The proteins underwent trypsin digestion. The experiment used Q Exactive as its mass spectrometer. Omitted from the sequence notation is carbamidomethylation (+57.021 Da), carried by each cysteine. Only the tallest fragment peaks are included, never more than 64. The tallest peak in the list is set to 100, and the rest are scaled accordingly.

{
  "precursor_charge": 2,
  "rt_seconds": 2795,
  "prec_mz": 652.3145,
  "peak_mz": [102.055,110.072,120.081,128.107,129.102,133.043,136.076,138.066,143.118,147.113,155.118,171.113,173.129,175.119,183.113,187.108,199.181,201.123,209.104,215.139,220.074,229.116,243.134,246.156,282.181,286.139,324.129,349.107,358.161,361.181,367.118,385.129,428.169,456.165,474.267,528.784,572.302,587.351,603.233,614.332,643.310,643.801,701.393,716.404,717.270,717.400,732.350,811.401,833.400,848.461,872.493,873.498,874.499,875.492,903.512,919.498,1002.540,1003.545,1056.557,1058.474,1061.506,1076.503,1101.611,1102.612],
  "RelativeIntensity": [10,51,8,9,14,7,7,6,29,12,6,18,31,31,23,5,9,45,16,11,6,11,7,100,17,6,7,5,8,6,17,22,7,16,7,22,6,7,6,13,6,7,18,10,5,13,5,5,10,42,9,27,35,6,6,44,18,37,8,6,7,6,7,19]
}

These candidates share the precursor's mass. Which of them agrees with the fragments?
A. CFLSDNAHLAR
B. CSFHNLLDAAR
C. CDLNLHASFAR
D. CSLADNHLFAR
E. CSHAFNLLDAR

E fits best.

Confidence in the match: 99%
Peak annotations: 110.072 imm. H | 120.081 imm. F | 133.043 a1+ | 175.119 y1+ | 201.123 int(LD-CO) | 209.104 int(HA) | 220.074 a2+ | 229.116 int(LD) | 246.156 y2+ | 361.181 y3+ | 367.118 b3-H2O+ | 385.129 b3+ | 428.169 a4+ | 456.165 b4+ | 474.267 y4+ | 528.784 y9++ | 572.302 y10++ | 587.351 y5+ | 603.233 b5+ | 643.310 precursor-H2O++ | 643.801 precursor-NH3++ | 701.393 y6+ | 717.270 b6+ | 848.461 y7+ | 919.498 y8+ | 1056.557 y9+ | 1058.474 b9+